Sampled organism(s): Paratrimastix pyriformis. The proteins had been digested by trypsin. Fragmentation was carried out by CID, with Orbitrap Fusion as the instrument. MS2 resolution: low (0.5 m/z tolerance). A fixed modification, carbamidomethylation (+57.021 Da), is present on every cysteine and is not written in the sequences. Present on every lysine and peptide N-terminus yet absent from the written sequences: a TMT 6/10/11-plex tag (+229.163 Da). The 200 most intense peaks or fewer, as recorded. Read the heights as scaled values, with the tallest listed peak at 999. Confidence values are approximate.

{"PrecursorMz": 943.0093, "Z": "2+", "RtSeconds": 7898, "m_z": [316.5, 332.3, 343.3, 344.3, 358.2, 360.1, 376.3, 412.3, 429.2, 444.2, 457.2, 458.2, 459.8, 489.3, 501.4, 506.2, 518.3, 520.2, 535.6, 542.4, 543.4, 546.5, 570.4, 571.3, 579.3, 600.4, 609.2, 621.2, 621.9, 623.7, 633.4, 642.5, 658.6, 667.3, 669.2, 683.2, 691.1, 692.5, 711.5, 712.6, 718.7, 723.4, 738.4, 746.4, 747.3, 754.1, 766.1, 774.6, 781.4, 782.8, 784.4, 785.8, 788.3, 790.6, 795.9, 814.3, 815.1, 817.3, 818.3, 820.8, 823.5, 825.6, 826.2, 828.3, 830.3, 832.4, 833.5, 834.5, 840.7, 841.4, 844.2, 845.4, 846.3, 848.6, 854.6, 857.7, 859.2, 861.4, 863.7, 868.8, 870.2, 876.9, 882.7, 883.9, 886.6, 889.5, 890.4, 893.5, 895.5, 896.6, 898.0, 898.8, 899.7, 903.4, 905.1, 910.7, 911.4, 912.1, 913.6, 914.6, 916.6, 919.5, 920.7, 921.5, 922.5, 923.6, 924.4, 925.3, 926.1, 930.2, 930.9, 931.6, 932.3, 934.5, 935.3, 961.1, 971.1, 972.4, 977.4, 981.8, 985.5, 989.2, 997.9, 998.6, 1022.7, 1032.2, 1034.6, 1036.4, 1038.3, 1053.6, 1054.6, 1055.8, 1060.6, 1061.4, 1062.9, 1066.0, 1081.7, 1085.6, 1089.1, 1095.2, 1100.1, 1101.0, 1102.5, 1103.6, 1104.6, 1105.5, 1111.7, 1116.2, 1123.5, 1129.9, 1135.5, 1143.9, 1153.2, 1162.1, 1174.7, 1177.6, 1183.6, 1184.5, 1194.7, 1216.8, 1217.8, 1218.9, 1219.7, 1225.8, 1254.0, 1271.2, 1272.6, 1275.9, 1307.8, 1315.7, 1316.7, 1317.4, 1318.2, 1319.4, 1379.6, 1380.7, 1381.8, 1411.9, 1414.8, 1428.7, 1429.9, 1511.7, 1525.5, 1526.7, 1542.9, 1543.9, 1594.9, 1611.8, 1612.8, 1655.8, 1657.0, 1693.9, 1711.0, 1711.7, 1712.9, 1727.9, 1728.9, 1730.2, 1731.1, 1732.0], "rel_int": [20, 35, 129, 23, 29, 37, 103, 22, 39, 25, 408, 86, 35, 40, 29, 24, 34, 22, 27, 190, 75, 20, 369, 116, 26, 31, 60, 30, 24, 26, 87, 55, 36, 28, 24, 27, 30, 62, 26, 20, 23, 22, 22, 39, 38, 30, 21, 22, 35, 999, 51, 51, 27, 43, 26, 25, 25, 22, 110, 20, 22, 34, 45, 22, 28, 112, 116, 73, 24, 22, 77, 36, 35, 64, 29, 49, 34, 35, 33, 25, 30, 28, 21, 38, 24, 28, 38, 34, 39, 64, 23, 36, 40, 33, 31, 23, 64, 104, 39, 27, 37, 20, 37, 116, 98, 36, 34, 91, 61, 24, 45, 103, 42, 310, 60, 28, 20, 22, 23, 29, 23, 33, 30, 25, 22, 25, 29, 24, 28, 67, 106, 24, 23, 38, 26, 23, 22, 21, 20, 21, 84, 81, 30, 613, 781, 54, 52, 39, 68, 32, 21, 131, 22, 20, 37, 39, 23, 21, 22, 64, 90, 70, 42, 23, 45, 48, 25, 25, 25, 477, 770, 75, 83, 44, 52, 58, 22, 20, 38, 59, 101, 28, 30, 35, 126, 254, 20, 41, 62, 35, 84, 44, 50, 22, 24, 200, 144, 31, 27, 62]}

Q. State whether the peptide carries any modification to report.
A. No, there is none to report.

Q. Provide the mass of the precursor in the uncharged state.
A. Mass (neutral) 1884.004 Da, computed as (m/z − 1.00728) × 2.

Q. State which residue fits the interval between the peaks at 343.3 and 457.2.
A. The match is asparagine (N): gap 113.9, residue mass 114.0.

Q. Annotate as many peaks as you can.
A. b1+ = 343.3 | b2+ = 457.2 | b2+ 13C = 458.2 | a3+ = 542.4 | b3+ = 570.4 | b3+ 13C = 571.3 | b5+ = 782.8 | y6+ = 832.4 | p-H2O++ = 934.5 | b8+ = 1053.6 | y9+ = 1103.6 | b9+ = 1216.8 | y11+ = 1315.7 | y12+ = 1428.7 | y13+ = 1542.9 | b12-NH3+ = 1594.9 | b12+ = 1611.8 | b13-NH3+ = 1693.9 | b13+ = 1711.0

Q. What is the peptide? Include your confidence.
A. {"LNLPDGTIYYMTVR": "99%"}